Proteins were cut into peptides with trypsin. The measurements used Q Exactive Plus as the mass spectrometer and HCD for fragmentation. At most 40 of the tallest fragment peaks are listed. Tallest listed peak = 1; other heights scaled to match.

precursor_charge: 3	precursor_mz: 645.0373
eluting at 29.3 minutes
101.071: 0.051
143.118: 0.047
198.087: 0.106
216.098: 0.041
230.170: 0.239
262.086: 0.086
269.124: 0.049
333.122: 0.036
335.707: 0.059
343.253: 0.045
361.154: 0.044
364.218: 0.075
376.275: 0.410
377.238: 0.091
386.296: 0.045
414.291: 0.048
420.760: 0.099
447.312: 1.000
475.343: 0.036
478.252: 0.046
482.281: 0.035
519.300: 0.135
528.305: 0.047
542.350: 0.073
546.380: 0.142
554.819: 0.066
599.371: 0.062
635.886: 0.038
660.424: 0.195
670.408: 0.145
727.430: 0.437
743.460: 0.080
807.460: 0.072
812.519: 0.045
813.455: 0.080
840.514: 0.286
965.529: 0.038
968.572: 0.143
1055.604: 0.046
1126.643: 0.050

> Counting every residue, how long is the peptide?
Its length is 15 residues.

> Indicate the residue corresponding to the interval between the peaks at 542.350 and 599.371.
Subtraction gives 57.021, which matches the residue mass of glycine (G) (57.021).

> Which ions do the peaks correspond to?
imm Q 101.071 | int QS-H2O 198.087 | int QS 216.098 | tag ion 230.170 | int M(ox)N 262.086 | int AM(ox)N 333.122 | b1 343.253 | int M(ox)NV 361.154 | y1 376.275 | a2 386.296 | b2 414.291 | y2 447.312 | b3 542.350 | y3 546.380 | b4 599.371 | y4 660.424 | b5 670.408 | b6 727.430 | y5-CH4SO 743.460 | y5 807.460 | a7 812.519 | b7 840.514 | y7 965.529 | b8 968.572 | b9 1055.604 | b10 1126.643

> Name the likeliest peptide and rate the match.
(tmt)-LAQGAGIQSAM(ox)NVAK(tmt)
Probability: 0.99
Lower-ranked matches: -

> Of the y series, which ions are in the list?
y1, y2, y3, y4, y5 and y7.

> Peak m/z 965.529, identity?
The peak at m/z 965.529 belongs to y7, i.e. the last 7 residues (SAMNVAK), charge 1+.

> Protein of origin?
Dinitrogenase iron-molybdenum cofactor biosynthesis protein (DQK91_17270, A0A6P1ZC03), residues 47 to 61.

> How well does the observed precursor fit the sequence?
The calculated m/z is 645.0362, so the error is +1.7 ppm.